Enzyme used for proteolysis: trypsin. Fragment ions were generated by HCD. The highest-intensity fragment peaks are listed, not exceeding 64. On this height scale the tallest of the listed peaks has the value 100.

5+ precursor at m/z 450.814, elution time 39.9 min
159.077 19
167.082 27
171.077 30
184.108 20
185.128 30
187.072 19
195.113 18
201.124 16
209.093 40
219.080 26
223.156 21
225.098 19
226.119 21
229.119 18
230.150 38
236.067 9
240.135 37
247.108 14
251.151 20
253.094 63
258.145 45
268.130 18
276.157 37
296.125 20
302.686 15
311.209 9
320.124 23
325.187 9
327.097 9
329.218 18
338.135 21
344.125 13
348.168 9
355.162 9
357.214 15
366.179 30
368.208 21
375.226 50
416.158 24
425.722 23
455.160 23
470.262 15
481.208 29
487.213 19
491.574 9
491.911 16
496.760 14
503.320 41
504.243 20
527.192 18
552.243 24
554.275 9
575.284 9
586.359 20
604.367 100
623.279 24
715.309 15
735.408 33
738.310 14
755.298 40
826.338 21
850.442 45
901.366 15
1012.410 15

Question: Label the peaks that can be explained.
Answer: b2-NH3 = 226.119, y2-H2O = 258.145, y2 = 276.157, y5++ = 302.686, int. TKV-H2O = 311.209, int. TKV = 329.218, b3-NH3 = 355.162, y3-H2O = 357.214, int. DHL = 366.179, y6++ = 368.208, y3 = 375.226, int. YDH = 416.158, y7++ = 425.722, int. DHLD = 481.208, b4 = 487.213, y13+++ = 491.574, y13+++ isotope = 491.911, y9++ = 496.760, y4 = 503.320, y10++ = 554.275, y5-H2O = 586.359, y5 = 604.367, y6 = 735.408, y7 = 850.442, b8-H2O = 1012.410

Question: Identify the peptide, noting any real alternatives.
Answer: NKEDQYDHLDAADMTKVEK 0.99

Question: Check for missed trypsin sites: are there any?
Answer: 2, namely after K2 and K16.

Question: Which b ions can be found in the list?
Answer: b4.

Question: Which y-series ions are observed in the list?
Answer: y2, y3, y4, y5, y6, y7, y9, y10 and y13.

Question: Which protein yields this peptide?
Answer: Heat shock 70 kDa protein 4 (HSPA4, P34932), residues 718 to 736.